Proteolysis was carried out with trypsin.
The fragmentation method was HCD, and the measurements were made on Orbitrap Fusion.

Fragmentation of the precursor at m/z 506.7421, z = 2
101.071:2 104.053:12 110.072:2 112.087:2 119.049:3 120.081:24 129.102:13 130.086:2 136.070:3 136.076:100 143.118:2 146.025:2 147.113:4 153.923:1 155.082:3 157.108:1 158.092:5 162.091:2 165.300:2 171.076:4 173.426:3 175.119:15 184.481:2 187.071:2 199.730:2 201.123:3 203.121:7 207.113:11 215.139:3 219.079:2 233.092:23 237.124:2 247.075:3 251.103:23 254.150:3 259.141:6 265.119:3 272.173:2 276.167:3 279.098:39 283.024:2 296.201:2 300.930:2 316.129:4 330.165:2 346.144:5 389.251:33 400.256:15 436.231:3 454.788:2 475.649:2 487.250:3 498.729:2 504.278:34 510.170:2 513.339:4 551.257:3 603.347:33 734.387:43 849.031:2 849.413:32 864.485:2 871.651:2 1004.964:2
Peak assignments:
ion	m/z
y1+	175.119
y2+	276.167
y3+	389.251
y4+	504.278
y5+	603.347
y6+	734.387
y7+	849.413
b2+	279.098
y1-H2O+	157.108
y1-NH3+	158.092
y2-NH3+	259.141
y4-NH3+	487.250
a2+	251.103
LT internal	215.139
DM-CO internal	219.079
DM internal	247.075
DLT internal	330.165
DMV internal	346.144
immonium M	104.053
immonium R-NH3	112.087
immonium Y	136.076
Likeliest peptide: YDMVDLTR (99%)
Mods: none
Chemical formula: C43H69N11O15S
Monoisotopic mass: 1011.4695 Da
Precursor error: +0.1 ppm
Intensity explained: 69%
Bond coverage: 7 of 7
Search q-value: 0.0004
Precursor neutral mass: 1011.470 Da
Order not fixed by the main ion series: none